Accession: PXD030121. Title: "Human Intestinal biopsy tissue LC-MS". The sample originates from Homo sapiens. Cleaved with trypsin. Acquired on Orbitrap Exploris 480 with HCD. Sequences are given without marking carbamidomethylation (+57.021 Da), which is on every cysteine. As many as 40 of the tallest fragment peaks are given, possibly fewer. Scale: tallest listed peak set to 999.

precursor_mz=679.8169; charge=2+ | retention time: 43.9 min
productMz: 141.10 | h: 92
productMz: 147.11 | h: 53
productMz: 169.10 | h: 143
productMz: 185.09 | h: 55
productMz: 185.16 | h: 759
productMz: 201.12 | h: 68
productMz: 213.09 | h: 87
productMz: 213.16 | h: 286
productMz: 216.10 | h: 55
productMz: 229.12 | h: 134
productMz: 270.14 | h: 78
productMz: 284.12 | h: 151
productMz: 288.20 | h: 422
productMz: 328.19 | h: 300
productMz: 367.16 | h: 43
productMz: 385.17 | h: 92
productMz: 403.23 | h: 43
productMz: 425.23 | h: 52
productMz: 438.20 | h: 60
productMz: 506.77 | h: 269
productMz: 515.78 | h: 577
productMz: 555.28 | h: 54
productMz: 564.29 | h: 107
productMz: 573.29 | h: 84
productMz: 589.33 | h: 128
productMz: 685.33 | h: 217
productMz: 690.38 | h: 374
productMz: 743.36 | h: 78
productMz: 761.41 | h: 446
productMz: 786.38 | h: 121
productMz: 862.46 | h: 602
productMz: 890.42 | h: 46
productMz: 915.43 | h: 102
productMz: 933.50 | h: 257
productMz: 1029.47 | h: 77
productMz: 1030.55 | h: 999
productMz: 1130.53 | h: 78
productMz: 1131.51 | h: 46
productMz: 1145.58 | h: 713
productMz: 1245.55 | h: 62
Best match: LDTNETPYFMK
Estimated confidence: probable
Competing matches: none close
Elemental formula: C61H91N13O20S
Calculated mass: 1357.6224 Da
Matched intensity: 11%
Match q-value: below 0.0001
Source protein: X-ray repair cross-complementing protein 5 (XRCC5, P13010)
Location: 624-634
Neutral mass: 1357.619 Da
Order not fixed by the main ion series: P7-Y8, F9-M10
Peak assignments: 147.11 = y1+, 425.23 = y3+, 685.33 = y5+, 786.38 = y6+, 915.43 = y7+, 1029.47 = y8+, 1130.53 = y9+, 1245.55 = y10+, 229.12 = b2+, 201.12 = a2+